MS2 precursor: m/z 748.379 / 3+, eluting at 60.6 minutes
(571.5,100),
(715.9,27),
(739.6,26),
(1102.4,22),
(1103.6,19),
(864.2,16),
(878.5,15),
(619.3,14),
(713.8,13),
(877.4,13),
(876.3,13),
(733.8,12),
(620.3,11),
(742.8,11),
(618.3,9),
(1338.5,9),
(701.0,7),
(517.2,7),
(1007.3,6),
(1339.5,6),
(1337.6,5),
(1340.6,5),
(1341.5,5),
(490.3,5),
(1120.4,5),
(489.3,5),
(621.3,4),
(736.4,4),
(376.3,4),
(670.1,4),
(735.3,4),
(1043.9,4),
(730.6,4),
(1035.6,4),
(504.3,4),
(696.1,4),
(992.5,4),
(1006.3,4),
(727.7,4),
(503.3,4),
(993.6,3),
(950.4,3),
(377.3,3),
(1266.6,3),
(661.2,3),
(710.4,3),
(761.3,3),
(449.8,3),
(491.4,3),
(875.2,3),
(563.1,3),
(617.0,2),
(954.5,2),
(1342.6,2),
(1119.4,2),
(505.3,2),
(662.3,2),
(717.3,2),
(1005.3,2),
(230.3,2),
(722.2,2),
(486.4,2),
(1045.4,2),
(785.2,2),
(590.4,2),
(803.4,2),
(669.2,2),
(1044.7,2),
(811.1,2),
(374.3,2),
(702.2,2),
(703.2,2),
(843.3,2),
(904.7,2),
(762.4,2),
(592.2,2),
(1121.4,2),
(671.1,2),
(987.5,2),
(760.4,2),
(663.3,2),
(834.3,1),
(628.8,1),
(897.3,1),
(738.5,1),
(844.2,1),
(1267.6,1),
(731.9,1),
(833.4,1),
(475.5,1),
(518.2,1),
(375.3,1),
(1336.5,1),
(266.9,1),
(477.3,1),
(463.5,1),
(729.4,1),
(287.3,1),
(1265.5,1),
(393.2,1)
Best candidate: (tmt)-DGDGQTLAN(deam)GLGPVGESNRR
P(correct): 75%
Could also be: other (prob. 25%)
Precursor neutral mass: 2242.115 Da
Assignments: y5 661.2 | y11++ 571.5 | y17++ 864.2 | b3 517.2 | b9 1102.4 | b13++ 713.8 | y9-NH3 954.5 | a3 489.3 | p-H2O+++ 742.8 | b3 13C 518.2 | b9 13C 1103.6

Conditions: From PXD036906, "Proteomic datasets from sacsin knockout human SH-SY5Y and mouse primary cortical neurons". The sample material stems from Mus musculus. Enzyme: trypsin. Method used for fragmentation: CID. Low-resolution MS/MS; allow 0.5 m/z on fragment masses.